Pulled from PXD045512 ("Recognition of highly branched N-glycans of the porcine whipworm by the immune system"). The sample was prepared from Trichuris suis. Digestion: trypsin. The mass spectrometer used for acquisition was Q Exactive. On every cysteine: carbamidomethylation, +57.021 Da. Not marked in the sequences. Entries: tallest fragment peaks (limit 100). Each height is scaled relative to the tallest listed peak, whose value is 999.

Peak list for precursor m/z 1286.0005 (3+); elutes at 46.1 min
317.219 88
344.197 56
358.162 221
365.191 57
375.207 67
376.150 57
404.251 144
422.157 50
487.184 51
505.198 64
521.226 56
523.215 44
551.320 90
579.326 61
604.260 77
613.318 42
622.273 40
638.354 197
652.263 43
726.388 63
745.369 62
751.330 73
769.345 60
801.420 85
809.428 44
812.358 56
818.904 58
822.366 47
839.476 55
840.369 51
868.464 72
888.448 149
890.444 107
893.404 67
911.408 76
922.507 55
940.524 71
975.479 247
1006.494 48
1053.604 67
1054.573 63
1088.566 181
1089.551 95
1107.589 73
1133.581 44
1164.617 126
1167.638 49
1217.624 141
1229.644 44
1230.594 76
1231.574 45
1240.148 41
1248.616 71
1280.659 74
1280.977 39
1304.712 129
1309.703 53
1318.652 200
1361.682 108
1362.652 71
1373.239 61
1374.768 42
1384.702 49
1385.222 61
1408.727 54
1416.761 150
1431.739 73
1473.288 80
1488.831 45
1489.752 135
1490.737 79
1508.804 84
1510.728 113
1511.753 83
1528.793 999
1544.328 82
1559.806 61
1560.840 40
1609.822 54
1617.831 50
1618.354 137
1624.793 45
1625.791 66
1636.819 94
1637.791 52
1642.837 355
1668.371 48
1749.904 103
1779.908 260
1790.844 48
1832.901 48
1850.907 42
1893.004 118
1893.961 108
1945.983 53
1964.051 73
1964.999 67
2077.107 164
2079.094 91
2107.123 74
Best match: VEEYTFAALSHLQFITLLHNPLTELSSYSFSGLK, probability 0.99
Modifications: none
Formula: C180H271N41O53
Theoretical neutral mass: 3854.9771 Da
Explained intensity: 71%
Source protein: Leucine Rich repeat-containing domain protein (M513_03525, A0A085NP80)
Protein positions: 102-135
Neutral mass: 3854.980 Da
Order taken from the database: V1-E3, G32-K34
Fragment matches: 317.219 y3; 404.251 y4; 551.320 y5; 638.354 y6; 801.420 y7; 888.448 y8; 975.479 y9; 1088.566 y10; 1217.624 y11; 1318.652 y12; 1431.739 y13; 1528.793 y14; 1642.837 y15; 1779.908 y16; 890.444 y16 2+; 1893.004 y17; 2107.123 y19; 1304.712 y23 2+; 1373.239 y24 2+; 1416.761 y25 2+; 1473.288 y26 2+; 1508.804 y27 2+; 1544.328 y28 2+; 1668.371 y30 2+; 358.162 b3; 521.226 b4; 622.273 b5; 769.345 b6; 840.369 b7; 911.408 b8; 1361.682 b12; 1489.752 b13; 745.369 b13 2+; 1636.819 b14; 818.904 b14 2+; 1749.904 b15; 1850.907 b16; 1964.051 b17; 2077.107 b18; 1107.589 b19 2+; 1164.617 b20 2+; 1384.702 b24 2+; 1609.822 b28 2+; 1511.753 y14-NH3; 1624.793 y15-H2O; 1625.791 y15-NH3; 604.260 b5-H2O; 751.330 b6-H2O; 822.366 b7-H2O; 893.404 b8-H2O; 1006.494 b9-H2O; 1230.594 b11-H2O; 1832.901 b16-H2O; 1945.983 b17-H2O; 365.191 int. LHN; 422.157 int. EEY